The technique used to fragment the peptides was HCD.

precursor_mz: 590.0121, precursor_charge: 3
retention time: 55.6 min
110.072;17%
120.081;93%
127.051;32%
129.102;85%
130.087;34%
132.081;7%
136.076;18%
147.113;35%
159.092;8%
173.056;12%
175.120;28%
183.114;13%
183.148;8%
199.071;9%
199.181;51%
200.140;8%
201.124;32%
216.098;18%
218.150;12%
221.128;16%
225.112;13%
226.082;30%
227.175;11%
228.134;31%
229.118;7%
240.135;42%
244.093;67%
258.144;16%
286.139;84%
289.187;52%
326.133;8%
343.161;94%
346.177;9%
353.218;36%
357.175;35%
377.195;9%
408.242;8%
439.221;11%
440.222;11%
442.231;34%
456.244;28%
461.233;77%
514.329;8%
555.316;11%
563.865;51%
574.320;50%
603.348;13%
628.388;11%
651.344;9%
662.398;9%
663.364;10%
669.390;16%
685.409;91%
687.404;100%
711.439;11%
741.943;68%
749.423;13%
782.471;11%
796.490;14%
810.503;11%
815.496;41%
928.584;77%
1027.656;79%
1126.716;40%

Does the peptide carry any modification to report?
No, none.

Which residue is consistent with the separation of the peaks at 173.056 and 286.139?
The separation is 113.083, consistent with leucine or isoleucine (L/I) at residue mass 113.084.

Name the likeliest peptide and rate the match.
GDIINEVVLKLLKAGW
Estimated probability: 90%
Runners-up: none

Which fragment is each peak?
y6 687.404, int NEV 343.161, y12(2+) 685.409, b3 286.139, y9 1027.656, y8 928.584, y13(2+) 741.943, y10(2+) 563.865, y5 574.320, y7 815.496, y10 1126.716, int INE 357.175, int DIIN 456.244, a3 258.144, b2 173.056, b15(2+) 782.471, y11(2+) 628.388, immonium W 159.092, y9(2+) 514.329

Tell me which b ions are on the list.
b2, b3 and b15.

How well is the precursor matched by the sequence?
Referenced to the computed m/z of 590.0171, the error is -8.5 ppm.